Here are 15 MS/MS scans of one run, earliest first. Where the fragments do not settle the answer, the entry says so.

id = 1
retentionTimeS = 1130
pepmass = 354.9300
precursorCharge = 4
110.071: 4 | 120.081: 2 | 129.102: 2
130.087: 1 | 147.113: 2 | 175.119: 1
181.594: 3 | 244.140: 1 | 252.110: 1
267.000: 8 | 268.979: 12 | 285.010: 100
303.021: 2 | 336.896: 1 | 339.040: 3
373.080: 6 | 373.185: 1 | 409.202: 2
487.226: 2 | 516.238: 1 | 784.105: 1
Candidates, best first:
1) RSENINHNSAFK (prob. 0.90)
Annotation:
110.071  immonium H
120.081  immonium F
129.102  y1-H2O
130.087  y1-NH3
147.113  y1
244.140  b2
373.185  b3
409.202  y7++
487.226  b4

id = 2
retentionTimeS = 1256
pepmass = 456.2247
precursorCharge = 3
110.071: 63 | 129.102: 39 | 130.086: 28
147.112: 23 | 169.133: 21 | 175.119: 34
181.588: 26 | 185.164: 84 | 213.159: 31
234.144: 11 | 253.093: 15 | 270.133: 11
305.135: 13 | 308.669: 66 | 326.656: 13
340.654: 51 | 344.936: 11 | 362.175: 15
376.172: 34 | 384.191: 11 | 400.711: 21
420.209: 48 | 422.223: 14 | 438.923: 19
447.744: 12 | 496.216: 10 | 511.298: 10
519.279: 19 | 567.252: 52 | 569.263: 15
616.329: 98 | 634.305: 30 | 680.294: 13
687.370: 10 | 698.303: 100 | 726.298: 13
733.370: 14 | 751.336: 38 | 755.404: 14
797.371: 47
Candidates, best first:
1) KSEGLTQSM[+15.9949]VDR (prob. 0.55)
2) other (prob. 0.45)
Annotation:
175.119  y1
308.669  b6++
376.172  y6++
384.191  b4-H2O
616.329  b6
751.336  y6
Probably mixed in: IVEM[+15.9949]STSK (2+, m/z 455.73): y1 147.112, b2 213.159, y2 234.144, y4 422.223, y5 569.263, y6 698.303, y7 797.371

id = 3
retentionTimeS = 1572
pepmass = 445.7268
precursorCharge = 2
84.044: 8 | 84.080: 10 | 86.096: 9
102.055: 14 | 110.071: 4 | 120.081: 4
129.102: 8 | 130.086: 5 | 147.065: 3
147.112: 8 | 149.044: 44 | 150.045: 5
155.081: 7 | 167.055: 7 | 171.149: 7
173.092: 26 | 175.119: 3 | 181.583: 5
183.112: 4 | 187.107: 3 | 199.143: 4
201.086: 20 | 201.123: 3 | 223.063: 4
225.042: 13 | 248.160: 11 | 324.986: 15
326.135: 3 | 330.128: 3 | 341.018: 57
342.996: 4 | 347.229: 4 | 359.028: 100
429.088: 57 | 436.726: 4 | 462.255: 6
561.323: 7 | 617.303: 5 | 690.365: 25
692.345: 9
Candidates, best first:
1) AEEVDVTK (prob. 0.99)
Annotation:
84.044  immonium E-H2O
84.080  immonium K-NH3
102.055  immonium E
129.102  y1-H2O
130.086  y1-NH3
147.112  y1
173.092  a2
201.086  b2
248.160  y2
330.128  b3
347.229  y3
462.255  y4
561.323  y5
690.365  y6

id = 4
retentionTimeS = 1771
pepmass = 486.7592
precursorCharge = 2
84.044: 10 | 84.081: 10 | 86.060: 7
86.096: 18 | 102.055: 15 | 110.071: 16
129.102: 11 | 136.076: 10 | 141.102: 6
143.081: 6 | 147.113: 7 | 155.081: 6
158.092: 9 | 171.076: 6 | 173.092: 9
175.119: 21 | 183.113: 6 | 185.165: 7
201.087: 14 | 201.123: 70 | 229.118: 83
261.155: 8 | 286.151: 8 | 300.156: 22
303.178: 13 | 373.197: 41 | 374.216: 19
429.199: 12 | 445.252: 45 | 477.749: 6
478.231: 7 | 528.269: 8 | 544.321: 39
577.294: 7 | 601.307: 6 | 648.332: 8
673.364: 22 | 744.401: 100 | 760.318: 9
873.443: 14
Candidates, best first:
1) VEAEVAAGAR (prob. 0.99)
Annotation:
84.044  immonium E-H2O
102.055  immonium E
143.081  internal AA
158.092  y1-NH3
173.092  internal EA-CO
175.119  y1
201.087  internal EA
201.123  a2
229.118  b2
286.151  y3-NH3
300.156  b3
303.178  y3
374.216  y4
429.199  b4
445.252  y5
477.749  prec-H2O++
528.269  b5
544.321  y6
673.364  y7
744.401  y8
873.443  y9

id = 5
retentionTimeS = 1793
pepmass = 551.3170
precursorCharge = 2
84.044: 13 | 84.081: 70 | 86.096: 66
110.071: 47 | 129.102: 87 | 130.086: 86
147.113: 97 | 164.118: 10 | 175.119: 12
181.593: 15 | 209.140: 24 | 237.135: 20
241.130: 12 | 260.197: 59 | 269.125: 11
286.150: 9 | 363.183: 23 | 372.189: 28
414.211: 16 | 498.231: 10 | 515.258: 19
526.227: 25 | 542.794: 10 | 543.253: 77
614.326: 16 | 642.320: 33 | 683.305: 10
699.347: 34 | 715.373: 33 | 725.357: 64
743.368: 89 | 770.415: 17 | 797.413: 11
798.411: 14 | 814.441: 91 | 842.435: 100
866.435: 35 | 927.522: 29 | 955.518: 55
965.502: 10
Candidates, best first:
1) REQEVTVLK (prob. 0.99)
Annotation:
84.044  immonium E-H2O
84.081  immonium K-NH3
86.096  immonium L/I
129.102  y1-H2O
130.086  y1-NH3
147.113  y1
260.197  y2
269.125  b2-NH3
286.150  b2
363.183  b6-H2O++
372.189  b6++
414.211  b3
515.258  a4
526.227  b4-NH3
543.253  b4
614.326  a5
642.320  b5
715.373  a6
725.357  b6-H2O
743.368  b6
814.441  a7
842.435  b7
927.522  y8-H2O
955.518  b8

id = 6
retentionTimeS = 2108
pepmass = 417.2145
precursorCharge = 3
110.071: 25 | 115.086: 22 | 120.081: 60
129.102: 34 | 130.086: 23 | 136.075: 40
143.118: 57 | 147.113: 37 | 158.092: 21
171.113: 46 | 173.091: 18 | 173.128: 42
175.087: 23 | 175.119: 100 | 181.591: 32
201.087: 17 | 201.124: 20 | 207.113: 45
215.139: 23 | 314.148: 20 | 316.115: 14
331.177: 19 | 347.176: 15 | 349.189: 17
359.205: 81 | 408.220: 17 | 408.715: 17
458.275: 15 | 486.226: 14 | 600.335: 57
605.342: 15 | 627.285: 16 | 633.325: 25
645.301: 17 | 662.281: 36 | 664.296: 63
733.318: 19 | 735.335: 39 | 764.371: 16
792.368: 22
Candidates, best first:
1) RGNETSFVPSR (prob. 0.90)
Annotation:
120.081  immonium F
158.092  y1-NH3
175.119  y1
314.148  b6-H2O++
359.205  y3
458.275  y4
605.342  y5
627.285  b6-H2O
645.301  b6
764.371  a7
792.368  b7

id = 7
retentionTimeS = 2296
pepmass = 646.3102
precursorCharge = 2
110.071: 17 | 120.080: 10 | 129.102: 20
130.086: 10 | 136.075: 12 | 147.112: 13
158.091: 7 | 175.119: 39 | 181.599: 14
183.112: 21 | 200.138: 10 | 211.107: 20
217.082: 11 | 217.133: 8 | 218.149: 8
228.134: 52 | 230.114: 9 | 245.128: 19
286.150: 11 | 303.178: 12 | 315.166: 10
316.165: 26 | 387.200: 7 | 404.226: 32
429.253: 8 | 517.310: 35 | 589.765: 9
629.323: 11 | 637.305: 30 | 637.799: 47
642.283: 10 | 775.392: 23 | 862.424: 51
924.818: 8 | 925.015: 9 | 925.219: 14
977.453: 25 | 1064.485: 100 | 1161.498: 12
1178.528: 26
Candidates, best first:
1) INSDSEELTQR (prob. 0.99)
Annotation:
158.091  y1-NH3
175.119  y1
200.138  a2
211.107  b2-NH3
217.082  internal SE
228.134  b2
230.114  internal TQ
286.150  y2-NH3
303.178  y2
315.166  b3
387.200  y3-NH3
404.226  y3
517.310  y4
589.765  y10++
629.323  y5-NH3
637.305  prec-H2O++
637.799  prec-NH3++
775.392  y6
862.424  y7
977.453  y8
1064.485  y9
1161.498  y10-NH3
1178.528  y10

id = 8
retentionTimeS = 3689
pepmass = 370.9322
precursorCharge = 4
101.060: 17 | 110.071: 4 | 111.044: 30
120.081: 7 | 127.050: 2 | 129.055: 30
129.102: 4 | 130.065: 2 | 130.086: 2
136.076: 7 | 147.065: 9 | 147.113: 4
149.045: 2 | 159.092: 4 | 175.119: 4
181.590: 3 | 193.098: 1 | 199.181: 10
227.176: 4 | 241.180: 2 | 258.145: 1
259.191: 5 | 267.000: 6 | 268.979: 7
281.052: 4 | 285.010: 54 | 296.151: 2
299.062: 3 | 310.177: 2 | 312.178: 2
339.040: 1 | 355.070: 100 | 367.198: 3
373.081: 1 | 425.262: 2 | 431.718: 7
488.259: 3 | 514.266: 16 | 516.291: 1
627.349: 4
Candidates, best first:
1) GDFWLGNEHIHR (prob. 0.90)
Annotation:
110.071  immonium H
120.081  immonium F
159.092  immonium W
175.119  y1
312.178  y2
425.262  y3
431.718  y7++
488.259  y8++

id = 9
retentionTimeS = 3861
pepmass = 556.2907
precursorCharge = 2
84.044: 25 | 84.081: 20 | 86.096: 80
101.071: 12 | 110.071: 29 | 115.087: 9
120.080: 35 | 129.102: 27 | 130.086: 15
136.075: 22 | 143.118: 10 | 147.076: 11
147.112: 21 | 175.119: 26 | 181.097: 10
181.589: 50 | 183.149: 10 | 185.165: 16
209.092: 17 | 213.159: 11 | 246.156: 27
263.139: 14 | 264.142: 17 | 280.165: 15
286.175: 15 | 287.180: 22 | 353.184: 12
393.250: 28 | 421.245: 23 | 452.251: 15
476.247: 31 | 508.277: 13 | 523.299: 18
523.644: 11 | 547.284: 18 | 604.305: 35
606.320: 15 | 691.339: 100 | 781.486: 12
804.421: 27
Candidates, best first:
1) [-17.0265]-QPVLSQTEAR (prob. 0.99)
Annotation:
84.044  a1
86.096  immonium L/I
101.071  immonium Q
175.119  y1
181.097  a2
185.165  internal VL-CO
209.092  b2
213.159  internal VL
246.156  y2
280.165  a3
393.250  a4
421.245  b4
452.251  y8++
476.247  y4
508.277  b5
547.284  prec-H2O++
604.305  y5
691.339  y6
804.421  y7

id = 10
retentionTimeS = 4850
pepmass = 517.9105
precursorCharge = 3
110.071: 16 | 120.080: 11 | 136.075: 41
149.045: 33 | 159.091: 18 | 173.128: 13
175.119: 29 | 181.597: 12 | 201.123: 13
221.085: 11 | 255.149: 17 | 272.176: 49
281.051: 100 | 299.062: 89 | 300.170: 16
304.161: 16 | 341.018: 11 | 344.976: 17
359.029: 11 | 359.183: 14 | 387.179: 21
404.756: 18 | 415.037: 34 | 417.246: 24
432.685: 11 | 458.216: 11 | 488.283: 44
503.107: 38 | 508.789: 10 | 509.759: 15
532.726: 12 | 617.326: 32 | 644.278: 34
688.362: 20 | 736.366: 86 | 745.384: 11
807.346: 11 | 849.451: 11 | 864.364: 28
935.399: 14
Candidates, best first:
1) EVPPPPAEESEENK (prob. 0.60)
2) other (prob. 0.40)
Annotation:
201.123  a2
432.685  y7++
617.326  b6
688.362  b7
864.364  y7
935.399  y8

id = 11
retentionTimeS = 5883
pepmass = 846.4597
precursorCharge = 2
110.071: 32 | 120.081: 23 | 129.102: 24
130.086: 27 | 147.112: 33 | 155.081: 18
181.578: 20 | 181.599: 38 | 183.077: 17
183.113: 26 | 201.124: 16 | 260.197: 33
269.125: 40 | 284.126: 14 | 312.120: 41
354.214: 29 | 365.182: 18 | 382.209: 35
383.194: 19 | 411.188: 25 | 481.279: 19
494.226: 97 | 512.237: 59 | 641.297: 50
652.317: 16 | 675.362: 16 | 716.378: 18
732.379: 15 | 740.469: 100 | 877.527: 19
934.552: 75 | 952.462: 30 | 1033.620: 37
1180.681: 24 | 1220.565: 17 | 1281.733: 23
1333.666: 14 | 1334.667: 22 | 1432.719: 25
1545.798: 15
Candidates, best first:
1) [-17.0265]-QAEVTFVGHPGNLVIK (prob. 0.99)
Annotation:
110.071  immonium H
120.081  immonium F
129.102  y1-H2O
130.086  y1-NH3
147.112  y1
155.081  a2
183.077  b2
183.113  internal VT-H2O
201.124  internal VT
260.197  y2
269.125  internal PGN
284.126  a3
312.120  b3
382.209  internal PGNL
383.194  a4
411.188  b4
481.279  internal PGNLV
494.226  b5-H2O
512.237  b5
641.297  b6-H2O
740.469  y7
877.527  y8
934.552  y9
952.462  b9
1033.620  y10
1180.681  y11
1220.565  b12
1281.733  y12
1333.666  b13
1334.667  b13 iso1
1432.719  b14
1545.798  b15

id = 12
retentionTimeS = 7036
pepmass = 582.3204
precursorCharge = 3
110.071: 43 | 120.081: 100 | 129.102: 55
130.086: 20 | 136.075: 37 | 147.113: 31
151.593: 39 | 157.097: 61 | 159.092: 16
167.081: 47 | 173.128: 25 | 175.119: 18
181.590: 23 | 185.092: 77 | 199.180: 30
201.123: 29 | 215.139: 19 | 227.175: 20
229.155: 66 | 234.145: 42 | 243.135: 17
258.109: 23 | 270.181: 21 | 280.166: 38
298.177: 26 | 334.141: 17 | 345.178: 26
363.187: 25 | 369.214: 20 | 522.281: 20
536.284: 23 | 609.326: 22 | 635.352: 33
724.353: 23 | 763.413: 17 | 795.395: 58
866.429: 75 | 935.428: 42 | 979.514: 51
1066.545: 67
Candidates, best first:
1) GVLLEIEDLQVNQFK (prob. 0.90)
Annotation:
120.081  immonium F
129.102  a2
130.086  y1-NH3
147.113  y1
157.097  b2
270.181  b3
536.284  y4
635.352  y5
763.413  y6

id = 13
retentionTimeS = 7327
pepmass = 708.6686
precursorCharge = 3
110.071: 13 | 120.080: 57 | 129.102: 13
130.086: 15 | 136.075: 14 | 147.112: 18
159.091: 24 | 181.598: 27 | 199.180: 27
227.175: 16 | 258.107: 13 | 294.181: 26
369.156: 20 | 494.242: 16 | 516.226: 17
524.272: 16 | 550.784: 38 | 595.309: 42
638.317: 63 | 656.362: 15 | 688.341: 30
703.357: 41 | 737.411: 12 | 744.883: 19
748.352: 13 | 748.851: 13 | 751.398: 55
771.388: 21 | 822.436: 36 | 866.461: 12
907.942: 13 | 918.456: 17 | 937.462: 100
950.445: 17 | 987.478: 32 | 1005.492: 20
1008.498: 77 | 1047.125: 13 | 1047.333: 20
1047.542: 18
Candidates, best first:
1) [-17.0265]-QAWFIENEEQEYVQTVK (prob. 0.90)
Annotation:
120.080  immonium F
129.102  y1-H2O
130.086  y1-NH3
136.075  immonium Y
147.112  y1
159.091  immonium W
369.156  b3
516.226  b4
737.411  y6
748.352  y12++
748.851  y12++ iso1
866.461  y7

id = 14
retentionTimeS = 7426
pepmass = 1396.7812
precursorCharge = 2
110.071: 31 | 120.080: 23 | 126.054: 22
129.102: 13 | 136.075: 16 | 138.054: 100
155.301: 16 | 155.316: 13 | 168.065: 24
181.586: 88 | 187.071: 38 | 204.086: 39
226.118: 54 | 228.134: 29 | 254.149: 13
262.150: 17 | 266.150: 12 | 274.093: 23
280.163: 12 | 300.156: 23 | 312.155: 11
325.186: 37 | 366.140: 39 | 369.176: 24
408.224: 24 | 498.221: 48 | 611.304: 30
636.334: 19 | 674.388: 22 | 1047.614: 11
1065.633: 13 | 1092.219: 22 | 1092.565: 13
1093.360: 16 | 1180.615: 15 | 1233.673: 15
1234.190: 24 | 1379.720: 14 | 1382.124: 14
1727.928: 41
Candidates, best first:
1) VQVPQVTLSLPGAQVAGGELLVGEGVFK (prob. 0.60)
2) other (prob. 0.40)
Annotation:
120.080  immonium F
129.102  y1-H2O
228.134  b2
636.334  y6
1047.614  b10-H2O
1065.633  b10
1233.673  y25++
1727.928  y18

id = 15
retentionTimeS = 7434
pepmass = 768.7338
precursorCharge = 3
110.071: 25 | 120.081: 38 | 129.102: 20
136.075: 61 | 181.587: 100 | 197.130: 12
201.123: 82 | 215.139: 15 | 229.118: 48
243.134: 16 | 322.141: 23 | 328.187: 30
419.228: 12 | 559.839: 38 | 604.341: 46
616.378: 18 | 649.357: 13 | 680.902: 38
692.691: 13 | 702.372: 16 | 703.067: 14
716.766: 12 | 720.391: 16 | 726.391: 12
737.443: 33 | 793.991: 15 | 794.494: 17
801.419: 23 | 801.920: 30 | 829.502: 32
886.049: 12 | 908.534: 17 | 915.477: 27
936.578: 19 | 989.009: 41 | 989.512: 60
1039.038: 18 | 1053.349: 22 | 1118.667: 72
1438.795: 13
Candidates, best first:
1) DLVFDIYEGQITAILGHSGAGK (prob. 0.90)
Annotation:
110.071  immonium H
120.081  immonium F
129.102  y1-H2O
136.075  immonium Y
201.123  a2
229.118  b2
328.187  b3
419.228  y5
726.391  y8
801.419  y16++
801.920  y16++ iso1
915.477  y18++
989.009  y19++
989.512  y19++ iso1

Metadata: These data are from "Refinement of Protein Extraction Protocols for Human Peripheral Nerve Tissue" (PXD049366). The origin of the sample is Homo sapiens. Sample conditions: material: sural nerve tissue, fresh frozen; extract: RIPA buffer then 8 M urea, Bullet Blender; dose: 10000 µg tissue. The proteins had been digested by trypsin. Mass spectrometer Orbitrap Eclipse, fragmentation HCD.